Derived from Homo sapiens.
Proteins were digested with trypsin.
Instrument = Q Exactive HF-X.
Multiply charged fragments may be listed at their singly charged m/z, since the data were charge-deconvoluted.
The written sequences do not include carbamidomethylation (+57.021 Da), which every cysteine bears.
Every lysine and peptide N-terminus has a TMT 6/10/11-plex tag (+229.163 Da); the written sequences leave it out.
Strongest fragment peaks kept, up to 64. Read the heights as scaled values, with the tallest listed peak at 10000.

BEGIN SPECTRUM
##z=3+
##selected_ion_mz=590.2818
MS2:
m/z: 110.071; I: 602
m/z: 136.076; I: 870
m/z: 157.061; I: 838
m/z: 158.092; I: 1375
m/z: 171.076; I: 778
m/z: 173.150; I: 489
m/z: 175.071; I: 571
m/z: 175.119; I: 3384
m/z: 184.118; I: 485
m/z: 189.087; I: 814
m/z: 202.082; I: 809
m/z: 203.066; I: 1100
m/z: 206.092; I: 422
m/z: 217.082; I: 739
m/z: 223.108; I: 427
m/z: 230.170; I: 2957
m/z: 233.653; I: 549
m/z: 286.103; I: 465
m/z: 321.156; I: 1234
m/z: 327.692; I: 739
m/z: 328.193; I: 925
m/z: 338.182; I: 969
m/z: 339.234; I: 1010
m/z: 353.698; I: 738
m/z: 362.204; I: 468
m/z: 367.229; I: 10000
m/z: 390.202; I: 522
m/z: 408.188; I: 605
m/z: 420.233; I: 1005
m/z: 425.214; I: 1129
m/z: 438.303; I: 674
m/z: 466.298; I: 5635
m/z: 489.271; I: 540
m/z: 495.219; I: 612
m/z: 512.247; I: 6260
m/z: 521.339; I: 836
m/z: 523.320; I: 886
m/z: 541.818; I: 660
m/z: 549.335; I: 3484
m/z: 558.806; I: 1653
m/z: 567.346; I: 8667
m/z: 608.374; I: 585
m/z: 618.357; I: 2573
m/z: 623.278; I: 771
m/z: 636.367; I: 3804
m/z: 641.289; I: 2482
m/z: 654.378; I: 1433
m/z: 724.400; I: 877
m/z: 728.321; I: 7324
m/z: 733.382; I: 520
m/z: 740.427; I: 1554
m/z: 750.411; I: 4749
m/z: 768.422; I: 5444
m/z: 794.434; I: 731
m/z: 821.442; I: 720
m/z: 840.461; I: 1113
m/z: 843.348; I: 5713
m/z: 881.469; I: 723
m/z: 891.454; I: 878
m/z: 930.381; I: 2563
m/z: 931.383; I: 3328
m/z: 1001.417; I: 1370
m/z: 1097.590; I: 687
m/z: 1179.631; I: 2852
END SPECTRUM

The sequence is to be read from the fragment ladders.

The precursor is at m/z 590.2818, its charge is 3+, and its neutral mass is 1767.824 Da.

We read the y series from the C-terminus, starting from water plus a proton (19.018):
y1 175.119: +156.101 = R
y2 338.182: +163.063 = Y
y3 425.214: +87.032 = S
y4 512.247: +87.033 = S
y5 641.289: +129.042 = E
y6 728.321: +87.032 = S
y7 843.348: +115.027 = D
y8 930.381: +87.033 = S
y9 1001.417: +71.036 = A
From the last y ion up to MH+: 767.41 = an unassigned stretch

b series, N-terminal end first, starting from the mass of a proton (1.007):
b1 367.229: +366.222 = H with the terminal +229.16
b2 466.298: +99.069 = V
b3 567.346: +101.048 = T
b4 654.378: +87.032 = S
b5 768.422: +114.044 = N

For the matched peptide, HVTSNASDSESSYR, the calculated mass is 1767.823 Da.

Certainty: 99%
Fragment ions: [(110.071, "H immonium"), (136.076, "Y immonium"), (157.061, "SS-H2O internal"), (158.092, "y1-NH3"), (171.076, "TS-H2O internal"), (175.071, "SS internal"), (175.119, "y1"), (184.118, "b1++"), (189.087, "TS internal"), (202.082, "SN internal"), (203.066, "SD internal"), (217.082, "SE internal"), (230.170, "whole tag"), (233.653, "b2++"), (321.156, "y2-NH3"), (327.692, "b4++"), (338.182, "y2"), (339.234, "a1"), (367.229, "b1"), (408.188, "y3-NH3"), (420.233, "b6++"), (425.214, "y3"), (438.303, "a2"), (466.298, "b2"), (495.219, "y4-NH3"), (512.247, "y4"), (549.335, "b3-H2O"), (567.346, "b3"), (623.278, "y5-H2O"), (636.367, "b4-H2O"), (641.289, "y5"), (654.378, "b4"), (728.321, "y6"), (740.427, "a5"), (750.411, "b5-H2O"), (768.422, "b5"), (821.442, "b6-H2O"), (843.348, "y7"), (930.381, "y8"), (1001.417, "y9")]